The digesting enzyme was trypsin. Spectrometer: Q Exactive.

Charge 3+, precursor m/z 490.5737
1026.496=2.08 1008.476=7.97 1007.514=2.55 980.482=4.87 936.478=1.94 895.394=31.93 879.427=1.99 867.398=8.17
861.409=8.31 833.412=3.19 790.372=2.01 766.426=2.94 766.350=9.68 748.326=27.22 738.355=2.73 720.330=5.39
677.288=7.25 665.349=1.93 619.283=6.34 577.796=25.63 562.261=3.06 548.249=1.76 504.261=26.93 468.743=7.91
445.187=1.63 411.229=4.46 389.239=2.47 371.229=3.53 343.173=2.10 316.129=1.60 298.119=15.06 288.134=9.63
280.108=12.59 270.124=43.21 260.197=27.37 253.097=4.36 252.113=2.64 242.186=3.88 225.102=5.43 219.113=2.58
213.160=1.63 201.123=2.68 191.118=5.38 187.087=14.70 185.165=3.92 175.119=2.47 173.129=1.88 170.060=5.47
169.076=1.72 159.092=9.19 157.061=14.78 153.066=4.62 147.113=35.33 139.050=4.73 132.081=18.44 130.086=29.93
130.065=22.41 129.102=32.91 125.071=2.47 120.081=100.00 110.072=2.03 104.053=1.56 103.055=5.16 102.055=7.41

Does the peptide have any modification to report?
No, there is none to report.

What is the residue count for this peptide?
A total of 11 residues.

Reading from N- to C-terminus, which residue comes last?
K (lysine).

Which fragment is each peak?
| m/z | ion |
|---|---|
| 147.113 | y1 |
| 260.197 | y2 |
| 389.239 | y3 |
| 665.349 | y5 |
| 411.229 | y6^2 |
| 936.478 | y7 |
| 468.743 | y7^2 |
| 1007.514 | y8 |
| 504.261 | y8^2 |
| 577.796 | y9^2 |
| 316.129 | b2 |
| 129.102 | y1-18 |
| 130.086 | y1-17 |
| 242.186 | y2-18 |
| 371.229 | y3-18 |
| 298.119 | b2-18 |
| 445.187 | b3-18 |
| 102.055 | a1 |
| 288.134 | a2 |
| 191.118 | int. FA-28 |
| 219.113 | int. FA |
| 343.173 | int. ADR |
| 548.249 | int. DRFE |
| 562.261 | int. RFEE |
| 120.081 | immonium F |
| 159.092 | immonium W |

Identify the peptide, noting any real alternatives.
EWFADRFEELK
Assignment confidence: high

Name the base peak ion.
You are looking at immonium F at m/z 120.081, which corresponds to the immonium ion of phenylalanine.